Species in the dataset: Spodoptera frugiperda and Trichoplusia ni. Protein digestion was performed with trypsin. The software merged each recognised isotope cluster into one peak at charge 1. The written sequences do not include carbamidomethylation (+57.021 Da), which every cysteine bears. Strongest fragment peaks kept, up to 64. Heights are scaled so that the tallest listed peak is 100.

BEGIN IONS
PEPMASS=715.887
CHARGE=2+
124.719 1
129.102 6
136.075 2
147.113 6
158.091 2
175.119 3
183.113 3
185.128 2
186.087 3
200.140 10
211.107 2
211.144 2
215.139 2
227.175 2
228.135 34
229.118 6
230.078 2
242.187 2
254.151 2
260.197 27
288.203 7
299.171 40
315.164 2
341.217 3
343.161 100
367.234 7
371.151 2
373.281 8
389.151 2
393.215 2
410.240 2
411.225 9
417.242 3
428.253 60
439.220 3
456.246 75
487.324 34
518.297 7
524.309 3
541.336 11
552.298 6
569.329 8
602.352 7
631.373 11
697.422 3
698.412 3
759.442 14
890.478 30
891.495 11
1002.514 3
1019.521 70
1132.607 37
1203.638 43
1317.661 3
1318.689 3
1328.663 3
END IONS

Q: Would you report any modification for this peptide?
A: The answer is no.

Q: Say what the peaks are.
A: y1 +R at 175.119, y2 +L at 288.203, y3 +E at 417.242, y4 +T at 518.297, y5 +L at 631.373, y6 +Q at 759.442, y7 +M at 890.478, y8 +E at 1019.521, y9 +L at 1132.607, y10 +A at 1203.638, b2 +IN at 228.135, b3 +A at 299.171, y1-NH3 at 158.091, b2-NH3 at 211.107, a2 at 200.140, int(AL) at 185.128, int(NA) at 186.087, int(LT) at 215.139, int(EMQ) at 389.151

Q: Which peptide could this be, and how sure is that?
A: {"INALEMQLTELR": 0.99}

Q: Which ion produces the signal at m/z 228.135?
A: The peak at m/z 228.135 is assigned to b2, which represents the first 2 residues (IN), charge 1+.

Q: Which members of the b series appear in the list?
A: b2 and b3.

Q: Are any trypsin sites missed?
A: Zero.